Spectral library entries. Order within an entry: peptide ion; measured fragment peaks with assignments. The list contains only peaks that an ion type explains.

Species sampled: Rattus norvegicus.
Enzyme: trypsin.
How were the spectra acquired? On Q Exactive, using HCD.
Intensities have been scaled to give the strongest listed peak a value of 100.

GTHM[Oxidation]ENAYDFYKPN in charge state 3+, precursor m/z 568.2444
#1 141.066 / 9 b(2)-18
#2 213.087 / 12 y(2)-17
#3 230.113 / 100 y(2)
#4 296.136 / 13 b(3)
#5 358.208 / 28 y(3)
#6 426.165 / 34 int(YDF)
#7 521.268 / 30 y(4)
#8 572.215 / 16 b(5)
#9 622.264 / 9 y(10)-17^2
#10 668.341 / 18 y(5)
#11 686.256 / 15 b(6)
#12 693.295 / 27 b(7)-64
#13 740.262 / 17 b(7)-17
#14 783.372 / 40 y(6)
Certainty: firm

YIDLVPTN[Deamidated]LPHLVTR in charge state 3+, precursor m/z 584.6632
#1 175.119 / 17 y(1)
#2 249.160 / 100 a(2)
#3 277.155 / 21 b(2)
#4 314.133 / 35 int(PTN[Deamidated])
#5 328.187 / 12 int(DLV)
#6 392.180 / 54 b(3)
#7 427.221 / 15 int(PTN[Deamidated]L)
#8 530.312 / 11 y(14)^3
#9 548.321 / 19 int(PHLVT)
#10 574.824 / 16 y(10)^2
#11 722.428 / 77 y(6)
#12 835.511 / 18 y(7)
#13 950.547 / 18 y(8)
#14 1051.599 / 16 y(9)
#15 1148.649 / 57 y(10)
Certainty: firm

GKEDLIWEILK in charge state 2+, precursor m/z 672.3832
#1 147.113 / 74 y(1)
#2 159.092 / 22 imm(W)
#3 169.097 / 29 b(2)-17
#4 186.124 / 100 b(2)
#5 260.197 / 48 y(2)
#6 297.156 / 23 b(3)-18
#7 315.166 / 32 b(3)
#8 316.129 / 24 int(WE)
#9 429.213 / 28 int(IWE)
#10 430.194 / 25 b(4)
#11 502.326 / 21 y(4)
#12 543.276 / 24 b(5)
#13 656.356 / 27 b(6)
#14 688.405 / 58 y(5)
#15 801.482 / 33 y(6)
#16 914.571 / 27 y(7)
#17 971.476 / 26 b(8)
#18 1029.594 / 42 y(8)
#19 1084.555 / 27 b(9)
#20 1158.640 / 73 y(9)
Certainty: firm